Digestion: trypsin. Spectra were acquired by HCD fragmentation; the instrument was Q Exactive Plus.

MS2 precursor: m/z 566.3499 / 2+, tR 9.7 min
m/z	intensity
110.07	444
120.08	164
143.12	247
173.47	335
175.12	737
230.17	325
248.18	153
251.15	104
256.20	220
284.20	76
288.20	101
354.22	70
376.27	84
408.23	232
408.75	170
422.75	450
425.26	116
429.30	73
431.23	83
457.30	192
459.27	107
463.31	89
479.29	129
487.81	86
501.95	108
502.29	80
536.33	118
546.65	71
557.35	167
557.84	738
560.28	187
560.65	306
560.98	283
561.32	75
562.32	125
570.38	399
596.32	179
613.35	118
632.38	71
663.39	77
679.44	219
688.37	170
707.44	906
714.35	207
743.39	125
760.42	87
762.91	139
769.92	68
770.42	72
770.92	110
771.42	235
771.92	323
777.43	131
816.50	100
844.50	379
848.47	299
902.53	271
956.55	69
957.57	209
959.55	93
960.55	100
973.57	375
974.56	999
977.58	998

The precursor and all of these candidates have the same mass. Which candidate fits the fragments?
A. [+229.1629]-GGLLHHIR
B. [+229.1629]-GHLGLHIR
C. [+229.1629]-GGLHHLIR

A, which is [+229.1629]-GGLLHHIR. Matched b and y ions: 12 for A, 9 for B and 7 for C.

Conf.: 95%
Identified fragments: 110.07: imm(H); 175.12: y1; 230.17: whole tag; 284.20: internal GLL; 288.20: y2; 354.22: b5++; 408.23: y3-NH3; 422.75: b6++; 425.26: y3; 429.30: a3; 457.30: b3; 479.29: b7++; 557.35: precursor-H2O++; 557.84: precursor-NH3++; 562.32: y4; 570.38: b4; 679.44: a5; 707.44: b5; 816.50: a6; 844.50: b6; 957.57: b7